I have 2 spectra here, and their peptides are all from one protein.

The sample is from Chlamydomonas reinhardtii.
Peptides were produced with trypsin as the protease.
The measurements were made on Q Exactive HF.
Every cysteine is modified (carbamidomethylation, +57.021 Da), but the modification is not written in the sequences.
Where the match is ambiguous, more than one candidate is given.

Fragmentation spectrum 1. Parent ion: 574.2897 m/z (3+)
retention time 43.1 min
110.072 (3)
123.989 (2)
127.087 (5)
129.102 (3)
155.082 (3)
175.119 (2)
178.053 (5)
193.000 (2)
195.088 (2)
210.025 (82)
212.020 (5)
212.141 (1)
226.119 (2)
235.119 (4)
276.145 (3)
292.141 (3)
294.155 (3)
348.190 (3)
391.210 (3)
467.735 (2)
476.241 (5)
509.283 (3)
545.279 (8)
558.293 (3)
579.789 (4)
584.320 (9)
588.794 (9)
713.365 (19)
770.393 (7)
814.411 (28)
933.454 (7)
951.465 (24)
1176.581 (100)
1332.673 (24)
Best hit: GPPHGVPQHTEFVYR (near certain)
Peaks accounted for: {"Imm-H": 110.07, "a2": 127.09, "b2": 155.08, "y1": 175.12, "int. HG": 195.09, "int. PQ": 226.12, "int. PH": 235.12, "int. PHG": 292.14, "int. HGV": 294.16, "int. PHGV": 391.21, "y7²⁺": 476.24, "b6": 545.28, "y9-H2O²⁺": 579.79, "y4": 584.32, "y9²⁺": 588.79, "y5": 713.37, "b8": 770.39, "y6": 814.41, "y7-H2O": 933.45, "y7": 951.47, "y9": 1176.58, "y11": 1332.67}

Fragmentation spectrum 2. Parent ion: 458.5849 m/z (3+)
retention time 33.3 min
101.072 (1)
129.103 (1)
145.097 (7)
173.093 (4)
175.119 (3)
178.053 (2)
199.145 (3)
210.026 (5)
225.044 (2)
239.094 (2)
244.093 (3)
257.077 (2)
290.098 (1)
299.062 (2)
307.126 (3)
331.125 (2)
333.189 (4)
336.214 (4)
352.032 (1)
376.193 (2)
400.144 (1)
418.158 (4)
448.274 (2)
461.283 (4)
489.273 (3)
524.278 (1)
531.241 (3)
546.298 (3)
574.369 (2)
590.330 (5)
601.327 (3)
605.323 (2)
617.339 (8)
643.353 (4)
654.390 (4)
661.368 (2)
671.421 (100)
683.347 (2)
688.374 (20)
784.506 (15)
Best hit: TASSDQLPLKTGR (near certain)
Peaks accounted for: {"Imm-Q": 101.07, "a2": 145.10, "b2": 173.09, "y1": 175.12, "int. DQ": 244.09, "int. SSD": 290.10, "int. SDQ": 331.13, "y3": 333.19, "y6²⁺": 336.21, "int. SSDQ": 418.16, "y8-NH3²⁺": 448.27, "y4": 461.28, "y5": 574.37, "y11²⁺": 601.33, "y6-NH3": 654.39, "y6": 671.42, "y7": 784.51}

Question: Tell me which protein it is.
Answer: NADH:ubiquinone reductase (non-electrogenic) (CHLRE_16g691552v5, A0A2K3CWA6).

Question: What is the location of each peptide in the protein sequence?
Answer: TASSDQLPLKTGR (57-69), GPPHGVPQHTEFVYR (459-473).

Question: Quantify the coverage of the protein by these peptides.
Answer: 5% (28 of 543 residues).